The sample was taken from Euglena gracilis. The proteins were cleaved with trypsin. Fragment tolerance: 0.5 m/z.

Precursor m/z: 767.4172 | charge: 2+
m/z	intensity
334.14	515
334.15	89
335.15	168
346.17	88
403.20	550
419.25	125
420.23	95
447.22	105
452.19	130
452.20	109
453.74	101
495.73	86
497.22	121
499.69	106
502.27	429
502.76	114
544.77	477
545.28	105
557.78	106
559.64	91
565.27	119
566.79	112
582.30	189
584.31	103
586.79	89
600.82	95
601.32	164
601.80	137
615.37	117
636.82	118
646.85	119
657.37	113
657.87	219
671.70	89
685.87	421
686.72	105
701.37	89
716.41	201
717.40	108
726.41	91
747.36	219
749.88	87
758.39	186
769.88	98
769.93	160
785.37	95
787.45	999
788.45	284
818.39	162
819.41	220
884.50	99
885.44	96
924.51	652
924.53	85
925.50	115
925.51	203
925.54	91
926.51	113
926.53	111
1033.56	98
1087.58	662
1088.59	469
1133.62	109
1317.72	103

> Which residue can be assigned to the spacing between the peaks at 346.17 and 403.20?
They sit 57.03 apart, and that matches glycine (G) (residue mass 57.02).

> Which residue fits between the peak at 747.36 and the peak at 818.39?
The gap is 71.03, which matches alanine (A), residue mass 71.04.

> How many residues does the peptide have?
14 residues in total.

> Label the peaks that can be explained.
y_8 787.45; y_10 1087.58; y_9 924.51; y_4 403.20; b_3 334.14; y_10^2 544.77; y_10+i 1088.59; y_5 502.27; y_13^2 685.87; y_8+i 788.45; b_6 747.36; y_7 716.41; a_5 582.30; p-H2O^2 758.39; b_7 818.39; a_4 419.25; y_6 615.37; y_12^2 657.37; y_7+i 717.40; b_4 447.22; y_11^2 600.82; y_3 346.17

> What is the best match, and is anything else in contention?
YGLIYHATLVGQAK, probability 0.99

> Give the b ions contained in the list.
b3, b4, b6 and b7.

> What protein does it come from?
Nop58p (Q4VG15), residues 316 to 329.

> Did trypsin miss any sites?
The peptide contains none.